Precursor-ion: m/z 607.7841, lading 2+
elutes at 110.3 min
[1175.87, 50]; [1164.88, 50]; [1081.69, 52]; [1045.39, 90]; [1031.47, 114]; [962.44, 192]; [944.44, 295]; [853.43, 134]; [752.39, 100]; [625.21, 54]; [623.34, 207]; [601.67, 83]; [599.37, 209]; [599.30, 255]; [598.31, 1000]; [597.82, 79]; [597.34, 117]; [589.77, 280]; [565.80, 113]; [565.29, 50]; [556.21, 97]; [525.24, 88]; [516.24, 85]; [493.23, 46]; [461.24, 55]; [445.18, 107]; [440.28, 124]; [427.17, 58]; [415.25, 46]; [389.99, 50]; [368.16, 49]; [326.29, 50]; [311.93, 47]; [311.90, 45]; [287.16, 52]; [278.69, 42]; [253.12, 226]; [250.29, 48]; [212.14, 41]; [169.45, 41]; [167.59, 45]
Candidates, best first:
- ETMTEKLESF (very high)
Chemical formula: C52H83N11O20S; Calculated monoisotopic mass: 1213.5537 Da; Precursor error: -0.0 ppm; Intensity explained: 31%; Cleavages seen: 5 of 9; Neutral mass: 1213.554 Da; Stretches of unproven order: E1-M3, K6-E8
Peaks accounted for: 253.12 -> y2, 623.34 -> y5, 752.39 -> y6, 853.43 -> y7, 962.44 -> b8, 525.24 -> b9++, 445.18 -> b4-H2O, 944.44 -> b8-H2O, 1031.47 -> b9-H2O, 516.24 -> b9-H2O++

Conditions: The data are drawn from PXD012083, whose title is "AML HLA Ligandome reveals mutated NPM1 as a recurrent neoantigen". The origin of the sample is Homo sapiens. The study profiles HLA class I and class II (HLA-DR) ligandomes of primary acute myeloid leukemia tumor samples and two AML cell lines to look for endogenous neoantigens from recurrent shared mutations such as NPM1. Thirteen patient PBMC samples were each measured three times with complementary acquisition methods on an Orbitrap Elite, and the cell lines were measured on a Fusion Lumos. Conditions of this sample: material: peripheral blood mononuclear cells; clinical group: acute myeloid leukemia; extract: HLA-bound peptides (immunoprecipitation). The peptides went into the measurement without being digested by a protease. Frag. method: CID.